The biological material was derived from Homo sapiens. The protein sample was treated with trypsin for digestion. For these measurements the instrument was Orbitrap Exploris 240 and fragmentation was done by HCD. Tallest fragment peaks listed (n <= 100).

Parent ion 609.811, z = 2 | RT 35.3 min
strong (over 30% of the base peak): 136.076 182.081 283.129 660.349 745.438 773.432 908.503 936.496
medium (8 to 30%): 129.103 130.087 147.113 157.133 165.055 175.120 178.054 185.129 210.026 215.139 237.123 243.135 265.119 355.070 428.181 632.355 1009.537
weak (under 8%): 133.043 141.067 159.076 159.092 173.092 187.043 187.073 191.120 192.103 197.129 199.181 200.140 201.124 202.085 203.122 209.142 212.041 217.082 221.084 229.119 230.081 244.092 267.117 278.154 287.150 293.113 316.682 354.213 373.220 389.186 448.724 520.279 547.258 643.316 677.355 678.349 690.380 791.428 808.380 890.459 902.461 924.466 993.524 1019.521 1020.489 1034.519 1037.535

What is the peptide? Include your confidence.
FRENLIYTY
Probability correct: 99%
Alternative assignments: none

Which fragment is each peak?
136.076 = imm(Y) | 773.432 = b6 | 660.349 = b5 | 182.081 = y1 | 283.129 = y2 | 745.438 = a6 | 908.503 = a7 | 936.496 = b7 | 265.119 = y2-H2O | 632.355 = a5 | 428.181 = y3-H2O | 547.258 = b4 | 287.150 = b2-NH3 | 1037.535 = b8 | 643.316 = b5-NH3 | 244.092 = internal-EN

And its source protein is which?
Unconventional myosin-Ic (MYO1C, O00159), residues 71 to 79.